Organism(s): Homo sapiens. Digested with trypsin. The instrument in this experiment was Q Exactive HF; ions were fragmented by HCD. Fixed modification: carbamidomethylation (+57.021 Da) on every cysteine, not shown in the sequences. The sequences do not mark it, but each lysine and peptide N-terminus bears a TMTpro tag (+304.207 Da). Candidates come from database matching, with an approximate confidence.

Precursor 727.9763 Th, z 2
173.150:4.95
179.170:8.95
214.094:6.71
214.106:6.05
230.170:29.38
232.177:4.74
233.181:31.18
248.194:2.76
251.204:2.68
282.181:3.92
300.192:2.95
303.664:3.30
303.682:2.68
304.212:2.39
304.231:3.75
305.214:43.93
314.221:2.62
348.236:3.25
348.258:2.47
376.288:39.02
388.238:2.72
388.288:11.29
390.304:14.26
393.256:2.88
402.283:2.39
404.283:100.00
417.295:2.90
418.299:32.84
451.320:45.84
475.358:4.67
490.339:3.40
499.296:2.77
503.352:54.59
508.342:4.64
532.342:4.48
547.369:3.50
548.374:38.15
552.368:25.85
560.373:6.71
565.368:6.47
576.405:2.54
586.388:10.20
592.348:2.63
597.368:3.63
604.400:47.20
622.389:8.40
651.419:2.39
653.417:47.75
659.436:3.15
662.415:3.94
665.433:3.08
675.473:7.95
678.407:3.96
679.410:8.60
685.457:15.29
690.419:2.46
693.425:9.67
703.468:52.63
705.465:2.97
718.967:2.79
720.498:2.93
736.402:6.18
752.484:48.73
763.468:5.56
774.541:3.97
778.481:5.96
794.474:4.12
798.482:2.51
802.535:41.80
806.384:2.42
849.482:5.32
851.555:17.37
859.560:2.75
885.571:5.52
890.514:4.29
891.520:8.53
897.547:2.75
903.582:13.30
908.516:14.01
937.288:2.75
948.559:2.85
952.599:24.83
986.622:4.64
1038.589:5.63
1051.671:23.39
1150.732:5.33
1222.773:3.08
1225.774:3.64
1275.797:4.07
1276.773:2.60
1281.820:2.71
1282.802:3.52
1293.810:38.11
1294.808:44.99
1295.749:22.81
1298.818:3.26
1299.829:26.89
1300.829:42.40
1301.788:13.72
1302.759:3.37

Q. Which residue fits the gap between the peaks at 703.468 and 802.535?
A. Gap 99.067: valine (V), residue mass 99.068.

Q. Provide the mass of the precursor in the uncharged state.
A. 1453.938 Da, where the mass equals 2 times (m/z − 1.00728).

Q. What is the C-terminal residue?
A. Residue: lysine (K).

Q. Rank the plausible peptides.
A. VVTVVTTK
Estimated probability: 0.99
Lower-ranked matches: none close

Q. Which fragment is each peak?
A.
internal-VTV-H2O	282.181
internal-VTV	300.192
intact tag	305.214
a1	376.288
b1	404.283
y1	451.320
a2	475.358
b2	503.352
y2	552.368
a3	576.405
b3-H2O	586.388
b3	604.400
y3	653.417
a4	675.473
b4-H2O	685.457
b4	703.468
parent-H2O(2+)	718.967
y4	752.484
a5	774.541
b5	802.535
y5	851.555
b6-H2O	885.571
b6	903.582
y6	952.599
b7-H2O	986.622
y7	1051.671
Likely interfering peptide: LFGATNPK, 2+, precursor 728.45. Ions: y2 548.374, b2 565.368, b3 622.389, y3 662.415, b4 693.425, y4 763.468, b5 794.474, y6 891.520, b6 908.516, y7 1038.589